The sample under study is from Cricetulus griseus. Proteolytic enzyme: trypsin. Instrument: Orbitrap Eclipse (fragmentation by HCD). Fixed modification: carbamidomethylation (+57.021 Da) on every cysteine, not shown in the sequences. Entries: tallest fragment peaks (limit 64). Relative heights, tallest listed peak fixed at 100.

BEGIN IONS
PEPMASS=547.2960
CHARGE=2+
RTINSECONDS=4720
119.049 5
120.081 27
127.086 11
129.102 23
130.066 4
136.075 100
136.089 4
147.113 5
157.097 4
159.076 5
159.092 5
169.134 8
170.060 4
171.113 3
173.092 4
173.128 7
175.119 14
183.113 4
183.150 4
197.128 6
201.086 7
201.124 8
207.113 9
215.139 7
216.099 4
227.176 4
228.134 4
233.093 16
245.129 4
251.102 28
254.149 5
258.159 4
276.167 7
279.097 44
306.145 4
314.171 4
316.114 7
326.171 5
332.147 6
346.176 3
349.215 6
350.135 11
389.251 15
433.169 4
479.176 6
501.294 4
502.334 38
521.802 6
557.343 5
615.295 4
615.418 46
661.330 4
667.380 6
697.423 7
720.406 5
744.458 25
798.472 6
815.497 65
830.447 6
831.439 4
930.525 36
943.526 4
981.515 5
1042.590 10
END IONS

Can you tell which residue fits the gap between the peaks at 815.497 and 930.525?
The distance between the peaks is 115.028, which fits the residue mass of aspartate (D), 115.027.

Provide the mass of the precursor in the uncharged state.
The m/z less the proton mass (1.00728), all multiplied by 2, is 1092.577 Da.

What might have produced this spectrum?
YDAEILLTR
How sure: high

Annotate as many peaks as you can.
mz,ion
136.08,imm(Y)
173.09,internal AE-CO
175.12,y1
197.13,internal LT-H2O
201.09,internal AE
215.14,internal LT
227.18,internal IL
251.10,a2
258.16,y2-H2O
276.17,y2
279.10,b2
314.17,internal AEI
316.11,internal DAE
350.14,b3
389.25,y3
479.18,b4
502.33,y4
615.42,y5
744.46,y6
798.47,y7-NH3
815.50,y7
930.53,y8

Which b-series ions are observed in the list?
b2, b3 and b4.